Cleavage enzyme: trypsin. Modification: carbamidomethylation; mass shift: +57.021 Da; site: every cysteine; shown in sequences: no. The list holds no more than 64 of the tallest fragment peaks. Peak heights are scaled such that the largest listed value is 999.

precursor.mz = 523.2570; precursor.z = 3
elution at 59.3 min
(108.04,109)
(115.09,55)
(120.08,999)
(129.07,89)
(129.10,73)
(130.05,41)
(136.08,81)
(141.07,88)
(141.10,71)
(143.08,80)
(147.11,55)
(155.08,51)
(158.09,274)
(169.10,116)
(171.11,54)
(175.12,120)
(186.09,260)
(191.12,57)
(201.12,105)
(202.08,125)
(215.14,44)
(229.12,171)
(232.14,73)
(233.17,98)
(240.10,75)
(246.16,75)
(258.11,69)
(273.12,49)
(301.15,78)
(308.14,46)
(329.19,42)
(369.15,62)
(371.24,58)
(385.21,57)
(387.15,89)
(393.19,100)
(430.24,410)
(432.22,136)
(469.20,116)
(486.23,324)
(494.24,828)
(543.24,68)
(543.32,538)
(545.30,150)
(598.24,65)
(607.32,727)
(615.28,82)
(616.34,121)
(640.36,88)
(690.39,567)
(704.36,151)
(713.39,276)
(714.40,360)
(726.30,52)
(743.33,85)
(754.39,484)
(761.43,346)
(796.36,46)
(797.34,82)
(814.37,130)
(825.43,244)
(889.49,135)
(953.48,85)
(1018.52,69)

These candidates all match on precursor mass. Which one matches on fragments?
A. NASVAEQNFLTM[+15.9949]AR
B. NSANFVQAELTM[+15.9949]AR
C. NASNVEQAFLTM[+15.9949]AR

The answer is NASNVEQAFLTM[+15.9949]AR, option C. Count of matched b and y ions: 9 for A, 7 for B and 14 for C.

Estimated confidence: confident
Ion assignments:
- y1 +R, 175.12
- y2 +A, 246.16
- y3 +M[+15.9949], 393.19
- y4 +T, 494.24
- y5 +L, 607.32
- y6 +F, 754.39
- y7 +A, 825.43
- y8 +Q, 953.48
- b2 +NA, 186.09
- b3 +S, 273.12
- b5 +NV, 486.23
- b6 +E, 615.28
- b7 +Q, 743.33
- b8 +A, 814.37
- y3-CH4SO, 329.19
- y4-CH4SO, 430.24
- y5-CH4SO, 543.32
- y6-CH4SO, 690.39
- y7-CH4SO, 761.43
- y8-CH4SO, 889.49
- b4-H2O, 369.15
- b5-NH3, 469.20
- b6-NH3, 598.24
- b7-NH3, 726.30
- b8-H2O, 796.36
- b8-NH3, 797.34
- a2, 158.09
- internal-VE-CO, 201.12
- internal-SN, 202.08
- internal-LT, 215.14
- internal-VE, 229.12
- internal-EQ-H2O, 240.10
- internal-EQ, 258.11
- internal-SNV, 301.15
- immonium F, 120.08
Probable second peptide in the scan: AAELVLGAGAPAIAEGR (3+), giving b2 143.08, y2 232.14, b4 385.21, y4 432.22, y5 545.30, y6 616.34, y7 713.39